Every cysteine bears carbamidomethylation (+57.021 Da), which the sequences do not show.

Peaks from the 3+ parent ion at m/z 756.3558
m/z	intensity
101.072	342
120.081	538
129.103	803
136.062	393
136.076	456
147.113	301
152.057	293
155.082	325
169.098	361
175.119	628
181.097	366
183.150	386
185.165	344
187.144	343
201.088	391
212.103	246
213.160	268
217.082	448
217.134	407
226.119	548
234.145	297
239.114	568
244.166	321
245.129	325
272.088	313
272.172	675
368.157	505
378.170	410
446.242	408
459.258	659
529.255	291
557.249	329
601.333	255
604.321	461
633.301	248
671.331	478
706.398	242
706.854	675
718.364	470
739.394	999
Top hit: THEPPAPT(ph)PPLAS(ph)PLAAPQSK
Conf.: highly likely, 90%
Monoisotopic mass: 2266.0436 Da; Matched intensity: 23%; From protein: DH domain-containing protein (NCU10282, A7UW66); Species: Neurospora crassa; Observed mass: 2266.046 Da
Labelled peaks:
  101.072 imm(Q)
  129.103 y1-H2O
  147.113 y1
  234.145 y2
  239.114 b2
  368.157 b3
  459.258 y4
  601.333 y6
  633.301 b6

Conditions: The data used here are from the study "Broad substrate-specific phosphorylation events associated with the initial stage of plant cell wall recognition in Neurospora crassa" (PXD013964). Material from Neurospora crassa was analysed. Sample conditions: strain: FGSC 2489; genotype: wild type; medium: Vogel's salts, pre-grown on 2% sucrose; treatment: cellobiose; dose: 0.5%; time: 2 minute; extract: IMAC phosphopeptide enrichment. Enzyme: trypsin. The peptides were measured on Q Exactive.